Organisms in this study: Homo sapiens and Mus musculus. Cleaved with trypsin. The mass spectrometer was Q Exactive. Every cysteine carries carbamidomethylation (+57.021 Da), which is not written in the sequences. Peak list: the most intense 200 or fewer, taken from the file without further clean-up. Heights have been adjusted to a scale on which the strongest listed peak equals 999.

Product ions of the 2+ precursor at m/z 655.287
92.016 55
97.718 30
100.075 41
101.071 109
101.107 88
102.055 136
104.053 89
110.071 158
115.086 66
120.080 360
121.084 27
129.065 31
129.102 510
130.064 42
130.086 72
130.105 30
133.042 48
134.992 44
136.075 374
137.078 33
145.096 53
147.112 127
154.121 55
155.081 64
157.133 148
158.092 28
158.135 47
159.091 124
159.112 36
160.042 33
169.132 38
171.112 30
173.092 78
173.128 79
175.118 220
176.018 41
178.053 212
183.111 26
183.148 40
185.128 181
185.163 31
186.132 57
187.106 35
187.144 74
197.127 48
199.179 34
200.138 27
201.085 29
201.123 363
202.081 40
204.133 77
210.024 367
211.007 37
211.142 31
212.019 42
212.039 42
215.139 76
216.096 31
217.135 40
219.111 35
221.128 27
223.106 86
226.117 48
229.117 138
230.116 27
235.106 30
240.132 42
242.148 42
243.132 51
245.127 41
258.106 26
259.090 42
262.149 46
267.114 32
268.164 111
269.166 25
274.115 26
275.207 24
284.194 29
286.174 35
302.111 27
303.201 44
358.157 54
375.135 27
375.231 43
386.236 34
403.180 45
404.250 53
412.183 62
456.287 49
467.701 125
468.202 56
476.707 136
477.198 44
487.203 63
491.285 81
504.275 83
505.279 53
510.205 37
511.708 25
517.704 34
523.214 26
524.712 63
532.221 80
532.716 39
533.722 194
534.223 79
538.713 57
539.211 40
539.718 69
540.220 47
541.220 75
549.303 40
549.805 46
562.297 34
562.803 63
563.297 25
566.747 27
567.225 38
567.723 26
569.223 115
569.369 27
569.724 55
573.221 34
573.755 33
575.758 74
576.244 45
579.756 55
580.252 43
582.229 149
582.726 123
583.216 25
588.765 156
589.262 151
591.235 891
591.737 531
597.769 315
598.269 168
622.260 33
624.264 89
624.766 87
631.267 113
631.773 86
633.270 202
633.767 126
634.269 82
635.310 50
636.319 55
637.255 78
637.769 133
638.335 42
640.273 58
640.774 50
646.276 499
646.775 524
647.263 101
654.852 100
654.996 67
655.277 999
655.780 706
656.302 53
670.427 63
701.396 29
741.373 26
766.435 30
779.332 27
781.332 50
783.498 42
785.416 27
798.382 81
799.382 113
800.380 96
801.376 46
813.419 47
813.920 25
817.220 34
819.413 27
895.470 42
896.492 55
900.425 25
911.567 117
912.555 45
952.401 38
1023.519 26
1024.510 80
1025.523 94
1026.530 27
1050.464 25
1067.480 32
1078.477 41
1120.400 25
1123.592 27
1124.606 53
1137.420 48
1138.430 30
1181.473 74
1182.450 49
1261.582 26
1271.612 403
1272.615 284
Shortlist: unidentified
Measured neutral mass: 1308.559 Da